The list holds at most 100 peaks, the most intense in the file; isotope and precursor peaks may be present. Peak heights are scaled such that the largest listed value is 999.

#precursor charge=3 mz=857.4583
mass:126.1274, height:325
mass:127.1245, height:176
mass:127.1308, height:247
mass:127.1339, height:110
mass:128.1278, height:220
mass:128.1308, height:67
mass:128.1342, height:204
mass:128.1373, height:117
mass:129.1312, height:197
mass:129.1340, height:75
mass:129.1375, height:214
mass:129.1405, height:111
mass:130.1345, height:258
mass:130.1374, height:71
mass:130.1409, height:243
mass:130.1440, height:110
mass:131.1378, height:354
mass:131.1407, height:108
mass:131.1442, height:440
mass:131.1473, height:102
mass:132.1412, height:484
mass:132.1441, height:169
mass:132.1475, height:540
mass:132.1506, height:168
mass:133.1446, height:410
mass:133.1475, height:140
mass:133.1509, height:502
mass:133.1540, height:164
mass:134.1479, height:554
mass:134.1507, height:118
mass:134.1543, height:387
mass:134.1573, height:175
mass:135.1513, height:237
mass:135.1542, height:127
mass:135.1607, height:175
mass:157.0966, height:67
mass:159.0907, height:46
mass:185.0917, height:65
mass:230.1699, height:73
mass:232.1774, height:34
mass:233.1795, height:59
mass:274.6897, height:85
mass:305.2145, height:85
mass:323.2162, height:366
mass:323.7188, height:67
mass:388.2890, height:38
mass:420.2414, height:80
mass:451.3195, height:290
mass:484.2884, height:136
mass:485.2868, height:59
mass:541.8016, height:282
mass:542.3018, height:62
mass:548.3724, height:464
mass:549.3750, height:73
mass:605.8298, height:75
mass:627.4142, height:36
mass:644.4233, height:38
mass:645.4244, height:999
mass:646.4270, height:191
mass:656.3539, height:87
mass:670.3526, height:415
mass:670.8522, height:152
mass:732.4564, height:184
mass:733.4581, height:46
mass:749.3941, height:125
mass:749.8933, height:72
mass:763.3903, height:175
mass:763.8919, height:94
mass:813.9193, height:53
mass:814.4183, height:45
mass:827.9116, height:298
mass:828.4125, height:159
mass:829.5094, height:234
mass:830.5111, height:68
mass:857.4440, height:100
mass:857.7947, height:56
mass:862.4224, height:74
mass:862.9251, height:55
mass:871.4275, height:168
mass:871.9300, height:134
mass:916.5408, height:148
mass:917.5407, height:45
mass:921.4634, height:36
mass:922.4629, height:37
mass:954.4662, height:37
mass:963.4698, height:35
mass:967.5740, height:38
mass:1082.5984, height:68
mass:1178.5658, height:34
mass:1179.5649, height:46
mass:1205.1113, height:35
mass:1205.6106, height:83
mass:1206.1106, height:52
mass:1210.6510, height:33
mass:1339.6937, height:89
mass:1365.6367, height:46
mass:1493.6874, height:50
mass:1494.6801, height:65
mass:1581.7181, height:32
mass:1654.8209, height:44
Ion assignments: 451.3195 = y1 | 548.3724 = y2 | 274.6897 = y2 2+ | 645.4244 = y3 | 323.2162 = y3 2+ | 732.4564 = y4 | 829.5094 = y5 | 916.5408 = y6 | 420.2414 = b1 | 967.5740 = b3 | 484.2884 = b3 2+ | 1082.5984 = b4 | 541.8016 = b4 2+ | 1210.6510 = b5 | 605.8298 = b5 2+ | 1339.6937 = b6 | 670.3526 = b6 2+ | 763.3903 = b7 2+ | 1654.8209 = b8 | 827.9116 = b8 2+ | 871.4275 = b9 2+ | 963.4698 = b11 2+ | 627.4142 = y3-H2O | 862.4224 = b9-H2O 2+ | 954.4662 = b11-H2O 2+ | 157.0966 = SP-CO internal | 185.0917 = SP internal | 159.0907 = immonium W | 305.2145 = tag ion | 126.1274 = reporter ion | 127.1245 = reporter ion | 127.1308 = reporter ion | 127.1339 = reporter ion | 128.1278 = reporter ion | 128.1308 = reporter ion | 128.1342 = reporter ion | 128.1373 = reporter ion | 129.1312 = reporter ion | 129.1340 = reporter ion | 129.1375 = reporter ion | 129.1405 = reporter ion | 130.1345 = reporter ion | 130.1374 = reporter ion | 130.1409 = reporter ion | 130.1440 = reporter ion | 131.1378 = reporter ion | 131.1407 = reporter ion | 131.1442 = reporter ion | 131.1473 = reporter ion | 132.1412 = reporter ion | 132.1441 = reporter ion | 132.1475 = reporter ion | 132.1506 = reporter ion | 133.1446 = reporter ion | 133.1475 = reporter ion | 133.1509 = reporter ion | 133.1540 = reporter ion | 134.1479 = reporter ion | 134.1507 = reporter ion | 134.1543 = reporter ion | 134.1573 = reporter ion | 135.1513 = reporter ion | 135.1542 = reporter ion | 135.1607 = reporter ion | 323.7188 = y3 2+ isotope | 542.3018 = b4 2+ isotope | 549.3750 = y2 isotope | 646.4270 = y3 isotope | 670.8522 = b6 2+ isotope | 733.4581 = y4 isotope | 763.8919 = b7 2+ isotope | 828.4125 = b8 2+ isotope | 830.5111 = y5 isotope | 862.9251 = b9-H2O 2+ isotope | 871.9300 = b9 2+ isotope | 917.5407 = y6 isotope
Peptide call: [+304.2071]-DK[+304.2071]DDQEWESPSPPK[+304.2071], 99%
Modified residues: a TMTpro tag on the N-terminus, a TMTpro tag on K2 and a TMTpro tag on K14; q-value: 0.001; Measured neutral mass: 2569.353 Da

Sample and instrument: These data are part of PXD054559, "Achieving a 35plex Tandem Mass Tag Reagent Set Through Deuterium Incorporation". Material from Homo sapiens was analysed. The sample: material: cells. The peptides come from proteins digested with trypsin. Fragmentation was carried out by HCD.